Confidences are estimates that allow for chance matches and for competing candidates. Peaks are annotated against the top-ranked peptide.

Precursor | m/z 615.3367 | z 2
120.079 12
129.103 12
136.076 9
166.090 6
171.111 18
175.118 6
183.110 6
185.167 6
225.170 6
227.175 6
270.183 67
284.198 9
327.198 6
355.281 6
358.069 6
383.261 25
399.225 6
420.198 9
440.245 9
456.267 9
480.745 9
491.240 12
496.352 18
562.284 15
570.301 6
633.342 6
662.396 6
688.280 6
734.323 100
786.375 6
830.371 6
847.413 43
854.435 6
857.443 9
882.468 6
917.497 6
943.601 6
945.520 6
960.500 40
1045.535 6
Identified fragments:
175.118: y1
420.198: y3
491.240: y4
562.284: y5
734.323: y7
847.413: y8
960.500: y9
480.745: y9^2
171.111: b2
270.183: b3
383.261: b4
496.352: b5
830.371: y8-NH3
227.175: int(LL)
284.198: int(LLG)
399.225: int(LLGD)
Sequence: GLVLLGDAANMR
Posterior probability: 0.99
Modifications: none | Formula: C52H92N16O16S | Error: -0.8 ppm | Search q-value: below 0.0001 | Observed mass: 1228.659 Da

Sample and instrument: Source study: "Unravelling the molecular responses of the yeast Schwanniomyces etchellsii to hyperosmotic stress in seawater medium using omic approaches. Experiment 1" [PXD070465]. Recorded for this sample: organism: Schwanniomyces etchellsii; strain: CECT 11406; material: yeast cells. Proteins were digested with trypsin. Run on TripleTOF 6600+.